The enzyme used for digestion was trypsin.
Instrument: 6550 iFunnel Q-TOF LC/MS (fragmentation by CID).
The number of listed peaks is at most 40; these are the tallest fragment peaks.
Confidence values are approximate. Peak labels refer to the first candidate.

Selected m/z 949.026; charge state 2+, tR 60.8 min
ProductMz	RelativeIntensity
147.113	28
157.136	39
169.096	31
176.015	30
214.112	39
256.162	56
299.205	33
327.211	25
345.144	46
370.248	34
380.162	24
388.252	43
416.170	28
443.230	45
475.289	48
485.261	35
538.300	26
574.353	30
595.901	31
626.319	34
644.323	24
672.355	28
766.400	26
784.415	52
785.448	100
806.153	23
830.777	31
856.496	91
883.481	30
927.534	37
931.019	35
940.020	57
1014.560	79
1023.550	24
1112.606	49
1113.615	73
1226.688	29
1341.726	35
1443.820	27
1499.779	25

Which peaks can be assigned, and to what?
147.11 y1 | 388.25 y3 | 475.29 y4 | 574.35 y5 | 785.45 y7 | 856.50 y8 | 927.53 y9 | 1014.56 y10 | 1113.62 y11 | 1226.69 y12 | 1341.73 y13 | 1499.78 y15 | 256.16 b3 | 784.42 b9 | 883.48 b10 | 1112.61 b13 | 538.30 b7-18 | 766.40 b9-18 | 1023.55 b12-18 | 940.02 precursor-18(2+) | 169.10 internal AP

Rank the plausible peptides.
AAIAAGTDIVSAAPNVSLQK
Estimated confidence: secure, 99%